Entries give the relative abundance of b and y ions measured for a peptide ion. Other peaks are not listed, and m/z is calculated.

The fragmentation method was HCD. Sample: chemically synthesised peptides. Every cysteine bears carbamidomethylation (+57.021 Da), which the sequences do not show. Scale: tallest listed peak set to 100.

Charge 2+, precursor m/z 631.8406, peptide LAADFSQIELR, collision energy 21
[175.12,21] y1
[185.13,100] b2
[256.17,35] b3
[288.20,25] y2
[371.19,40] b4
[417.25,35] y3
[446.75,13] y7++
[518.26,35] b5
[530.33,29] y4
[539.78,57] y9++
[575.30,20] y10++
[605.29,12] b6
[658.39,31] y5
[733.35,10] b7
[745.42,85] y6
[846.44,16] b8
[892.49,52] y7
[1007.52,51] y8
[1078.55,74] y9
[1149.59,21] y10

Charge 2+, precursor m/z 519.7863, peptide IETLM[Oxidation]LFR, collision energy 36
[175.12,42] y1
[243.13,100] b2
[291.66,2] y4++
[322.19,32] y2
[344.18,18] b3
[348.20,7] y5++
[398.72,1] y6++
[435.27,52] y3
[457.27,1] b4
[582.31,57] y4
[604.30,1] b5
[695.39,27] y5
[796.44,89] y6
[925.48,41] y7

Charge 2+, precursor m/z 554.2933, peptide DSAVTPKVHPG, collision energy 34
[173.09,100] y2
[203.07,13] b2
[274.10,36] b3
[310.15,21] y3
[317.69,10] y6++
[368.21,15] y7++
[373.17,17] b4
[409.22,4] y4
[417.75,4] y8++
[453.26,12] y9++
[468.25,4] b9++
[474.22,10] b5
[496.78,5] y10++
[537.31,6] y5
[634.37,57] y6
[735.41,44] y7
[798.44,7] b8
[834.48,12] y8
[905.52,4] y9
[935.49,22] b9

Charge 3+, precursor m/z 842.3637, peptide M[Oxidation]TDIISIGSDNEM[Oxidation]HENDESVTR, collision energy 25
[175.12,7] y1
[249.09,23] b2
[364.12,20] b3
[477.20,38] b4
[590.29,12] b5
[591.31,8] y5
[677.32,5] b6
[738.80,7] y12++
[820.38,9] y7
[839.83,6] y14++
[868.34,64] y15++
[924.89,29] y16++
[968.40,100] y17++
[1024.94,68] y18++
[1081.49,17] y19++
[1086.48,7] y9
[1139.00,14] y20++
[1189.52,5] y21++

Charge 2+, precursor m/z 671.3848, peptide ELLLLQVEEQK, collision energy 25
[147.11,9] y1
[243.13,62] b2
[275.17,9] y2
[356.22,63] b3
[380.70,1] y6++
[404.21,17] y3
[437.24,5] y7++
[469.30,33] b4
[493.78,6] y8++
[533.26,28] y4
[550.32,16] y9++
[582.39,11] b5
[606.86,2] y10++
[632.33,40] y5
[710.44,6] b6
[760.38,68] y6
[809.51,6] b7
[873.47,100] y7
[938.56,3] b8
[986.55,54] y8
[1067.60,2] b9
[1099.64,29] y9
[1195.66,1] b10

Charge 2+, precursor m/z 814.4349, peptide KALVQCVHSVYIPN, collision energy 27
[133.06,3] y1
[230.11,100] y2
[343.20,5] y3
[412.29,4] b4
[561.81,12] b10++
[643.34,58] b11++
[699.88,48] b12++
[700.38,21] b6
[748.41,6] b13++
[799.45,3] b7
[936.51,4] b8
[1023.54,3] b9
[1122.61,8] b10
[1285.67,8] b11
[1398.76,34] b12

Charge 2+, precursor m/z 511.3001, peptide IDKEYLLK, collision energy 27
[147.11,39] y1
[229.12,30] b2
[260.20,19] y2
[357.21,5] b3
[373.28,6] y3
[381.71,2] b6++
[397.24,76] y6++
[454.76,91] y7++
[486.26,8] b4
[536.34,18] y4
[649.32,12] b5
[665.39,41] y5
[762.40,32] b6
[793.48,69] y6
[875.49,23] b7
[908.51,100] y7

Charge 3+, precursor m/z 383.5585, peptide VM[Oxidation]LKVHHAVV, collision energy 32
[118.09,81] y1
[217.15,16] y2
[247.11,52] b2
[360.20,5] b3
[362.71,14] b6++
[395.24,8] y7++
[425.25,15] y4
[431.24,48] b7++
[466.76,41] b8++
[488.29,25] b4
[525.30,8] y9++
[562.31,7] y5
[587.36,100] b5
[661.38,10] y6
[724.42,17] b6

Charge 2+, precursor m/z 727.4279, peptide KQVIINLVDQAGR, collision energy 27
[175.12,9] y1
[232.14,8] y2
[257.16,18] b2
[303.18,6] y3
[356.23,41] b3
[431.24,42] y4
[469.31,36] b4
[546.26,28] y5
[582.40,30] b5
[645.33,41] y6
[663.38,18] y12++
[696.44,6] b6
[758.42,32] y7
[809.52,11] b7
[872.46,90] y8
[908.59,7] b8
[985.54,100] y9
[1023.62,19] b9
[1098.63,81] y10
[1151.68,2] b10
[1197.69,93] y11
[1325.75,24] y12

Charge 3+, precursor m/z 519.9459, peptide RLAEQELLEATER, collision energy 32
[175.12,12] y1
[203.11,1] y3++
[235.64,1] b4++
[270.19,2] b2
[299.67,5] b5++
[304.16,4] y2
[341.23,9] b3
[359.69,2] y6++
[364.19,7] b6++
[405.21,13] y3
[420.73,2] b7++
[470.27,21] b4
[476.25,45] y4
[598.33,26] b5
[605.29,77] y5
[701.36,2] y12++
[718.37,64] y6
[727.37,100] b6
[831.46,13] y7
[840.46,45] b7
[953.54,8] b8
[960.50,4] y8
[1082.58,1] b9

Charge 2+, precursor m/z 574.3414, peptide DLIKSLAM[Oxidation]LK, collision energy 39
[147.11,41] y1
[229.12,100] b2
[260.20,29] y2
[342.20,10] b3
[371.23,2] b7++
[403.74,26] y7++
[407.23,20] y3
[460.29,7] y8++
[470.30,3] b4
[478.27,23] y4
[516.83,3] y9++
[557.33,7] b5
[591.35,17] y5
[670.41,4] b6
[678.39,82] y6
[741.45,14] b7
[806.48,55] y7
[888.49,1] b8
[919.56,11] y8
[1001.57,1] b9